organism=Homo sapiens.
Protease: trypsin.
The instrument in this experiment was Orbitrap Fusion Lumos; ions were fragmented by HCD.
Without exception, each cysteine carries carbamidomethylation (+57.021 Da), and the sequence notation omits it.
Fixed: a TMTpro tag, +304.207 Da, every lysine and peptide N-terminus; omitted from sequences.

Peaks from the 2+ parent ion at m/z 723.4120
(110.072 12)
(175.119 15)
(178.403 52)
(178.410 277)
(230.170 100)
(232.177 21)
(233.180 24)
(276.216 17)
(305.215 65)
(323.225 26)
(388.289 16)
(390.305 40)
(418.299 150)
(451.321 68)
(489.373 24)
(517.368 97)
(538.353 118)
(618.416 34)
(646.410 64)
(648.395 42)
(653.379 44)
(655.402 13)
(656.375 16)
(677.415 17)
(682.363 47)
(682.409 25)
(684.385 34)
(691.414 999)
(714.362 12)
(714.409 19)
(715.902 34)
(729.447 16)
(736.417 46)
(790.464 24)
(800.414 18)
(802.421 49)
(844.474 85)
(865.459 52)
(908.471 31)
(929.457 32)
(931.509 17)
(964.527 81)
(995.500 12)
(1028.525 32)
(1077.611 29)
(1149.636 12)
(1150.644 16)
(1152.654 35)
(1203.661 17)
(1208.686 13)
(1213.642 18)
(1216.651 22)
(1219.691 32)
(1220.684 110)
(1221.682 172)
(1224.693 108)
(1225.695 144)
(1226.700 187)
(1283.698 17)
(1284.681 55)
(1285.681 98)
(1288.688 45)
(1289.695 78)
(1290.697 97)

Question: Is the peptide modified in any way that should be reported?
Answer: Yes, it is modified: oxidation on M4.

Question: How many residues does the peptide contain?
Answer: It contains 7 residues.

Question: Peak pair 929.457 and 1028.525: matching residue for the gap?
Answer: The observed gap, 99.068, agrees with the residue mass of valine (V), 99.068.

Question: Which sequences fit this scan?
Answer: LVEM(+15.99)DSK
Match confidence: 0.99
Other possibilities: none close

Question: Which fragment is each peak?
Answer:
451.321 → y1
538.353 → y2
653.379 → y3
800.414 → y4
929.457 → y5
1028.525 → y6
418.299 → b1
517.368 → b2
646.410 → b3
908.471 → b5
995.500 → b6
736.417 → y4-CH4SO
865.459 → y5-CH4SO
964.527 → y6-CH4SO
729.447 → b4-CH4SO
844.474 → b5-CH4SO
931.509 → b6-CH4SO
390.305 → a1
489.373 → a2
618.416 → a3
691.414 → parent-CH4SO²⁺
714.409 → parent-H2O²⁺
305.215 → whole tag